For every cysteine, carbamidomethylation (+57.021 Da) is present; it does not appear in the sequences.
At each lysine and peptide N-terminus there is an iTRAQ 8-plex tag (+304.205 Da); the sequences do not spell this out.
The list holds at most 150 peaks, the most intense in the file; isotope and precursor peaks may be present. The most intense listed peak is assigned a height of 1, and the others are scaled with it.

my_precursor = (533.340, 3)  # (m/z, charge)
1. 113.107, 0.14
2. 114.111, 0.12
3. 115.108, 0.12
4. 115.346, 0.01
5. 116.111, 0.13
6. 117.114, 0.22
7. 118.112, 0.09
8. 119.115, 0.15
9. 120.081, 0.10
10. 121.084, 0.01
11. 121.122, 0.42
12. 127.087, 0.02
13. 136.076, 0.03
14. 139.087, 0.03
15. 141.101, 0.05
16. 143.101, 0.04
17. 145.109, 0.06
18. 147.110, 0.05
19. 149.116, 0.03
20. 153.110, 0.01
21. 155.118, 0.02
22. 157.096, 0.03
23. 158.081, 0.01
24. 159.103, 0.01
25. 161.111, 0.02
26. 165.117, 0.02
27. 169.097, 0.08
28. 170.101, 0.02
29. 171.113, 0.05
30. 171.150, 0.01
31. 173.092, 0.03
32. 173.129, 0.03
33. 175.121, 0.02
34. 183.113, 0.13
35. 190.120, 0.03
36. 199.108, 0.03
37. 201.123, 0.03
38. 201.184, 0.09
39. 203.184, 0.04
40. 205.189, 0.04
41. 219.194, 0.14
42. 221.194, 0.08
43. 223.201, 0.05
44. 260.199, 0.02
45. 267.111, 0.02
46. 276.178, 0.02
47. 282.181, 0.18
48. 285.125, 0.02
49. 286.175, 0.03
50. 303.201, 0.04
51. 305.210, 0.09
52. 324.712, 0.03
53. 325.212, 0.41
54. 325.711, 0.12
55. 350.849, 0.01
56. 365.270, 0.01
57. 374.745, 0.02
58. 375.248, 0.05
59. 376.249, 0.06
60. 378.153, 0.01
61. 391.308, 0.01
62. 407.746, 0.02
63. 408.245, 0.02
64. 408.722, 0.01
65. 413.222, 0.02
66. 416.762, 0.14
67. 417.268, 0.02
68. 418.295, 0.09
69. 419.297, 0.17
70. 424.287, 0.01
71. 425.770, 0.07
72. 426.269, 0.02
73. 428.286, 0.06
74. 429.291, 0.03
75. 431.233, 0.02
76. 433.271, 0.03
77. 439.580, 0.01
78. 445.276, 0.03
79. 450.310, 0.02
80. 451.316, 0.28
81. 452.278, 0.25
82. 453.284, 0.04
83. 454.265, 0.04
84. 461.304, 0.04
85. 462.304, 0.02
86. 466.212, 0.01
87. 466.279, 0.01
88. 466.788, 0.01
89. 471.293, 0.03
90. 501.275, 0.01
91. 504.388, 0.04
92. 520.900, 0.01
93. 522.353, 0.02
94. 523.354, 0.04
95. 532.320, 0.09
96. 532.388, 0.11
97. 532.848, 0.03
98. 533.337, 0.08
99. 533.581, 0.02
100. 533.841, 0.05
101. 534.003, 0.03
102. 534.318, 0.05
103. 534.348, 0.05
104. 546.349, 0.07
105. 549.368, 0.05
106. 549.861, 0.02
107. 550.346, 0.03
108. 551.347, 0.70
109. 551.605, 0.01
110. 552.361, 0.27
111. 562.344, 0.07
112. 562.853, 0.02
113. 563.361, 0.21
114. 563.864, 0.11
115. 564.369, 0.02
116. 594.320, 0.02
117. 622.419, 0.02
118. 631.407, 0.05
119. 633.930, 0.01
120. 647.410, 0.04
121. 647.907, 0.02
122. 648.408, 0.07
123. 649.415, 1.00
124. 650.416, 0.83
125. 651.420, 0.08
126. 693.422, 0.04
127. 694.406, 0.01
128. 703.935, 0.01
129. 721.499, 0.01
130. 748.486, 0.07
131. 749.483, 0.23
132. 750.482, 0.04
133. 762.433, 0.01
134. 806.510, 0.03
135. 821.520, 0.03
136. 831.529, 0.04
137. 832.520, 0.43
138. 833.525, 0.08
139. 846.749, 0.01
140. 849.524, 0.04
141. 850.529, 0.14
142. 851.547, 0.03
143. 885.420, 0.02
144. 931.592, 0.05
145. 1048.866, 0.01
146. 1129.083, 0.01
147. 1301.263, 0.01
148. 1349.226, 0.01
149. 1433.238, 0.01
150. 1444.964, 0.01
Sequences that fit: {"FVVVTVPTK": 0.99}
Mods: only the fixed ones
Formula: C62[13C]14H128N16[15N]2O18
Monoisotopic mass: 1597.0064 Da
Explained intensity: 62%
Bonds covered: 7 of 8
Protein match: AAA+ ATPase domain-containing protein (PTTT1_LOCUS27488, A0A8J9T7K3)
Organism: Phaeodactylum tricornutum
Peak identities:
451.316  y1
552.361  y2
649.415  y3
325.212  y3 2+
748.486  y4
374.745  y4 2+
849.524  y5
452.278  b1
551.347  b2
749.483  b4
850.529  b5
631.407  y3-H2O
832.520  b5-H2O
931.592  b6-H2O
424.287  a1
523.354  a2
622.419  a3
533.337  prec 3+
171.113  PT-CO internal
173.129  VT-CO internal
183.113  VT-H2O internal
199.108  PT internal
201.123  VT internal
305.210  cleaved tag
113.107  reporter
114.111  reporter
115.108  reporter
116.111  reporter
117.114  reporter
118.112  reporter
119.115  reporter
121.122  reporter
325.711  y3 2+ 13C
453.284  b1 13C
650.416  y3 13C
651.420  y3 13C2
750.482  b4 13C
833.525  b5-H2O 13C

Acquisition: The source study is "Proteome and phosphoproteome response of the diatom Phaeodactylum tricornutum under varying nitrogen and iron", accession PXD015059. The sample was prepared from Phaeodactylum tricornutum. Sample details: material: cells. Digestion of the proteins employed trypsin. Run on LTQ Orbitrap Velos.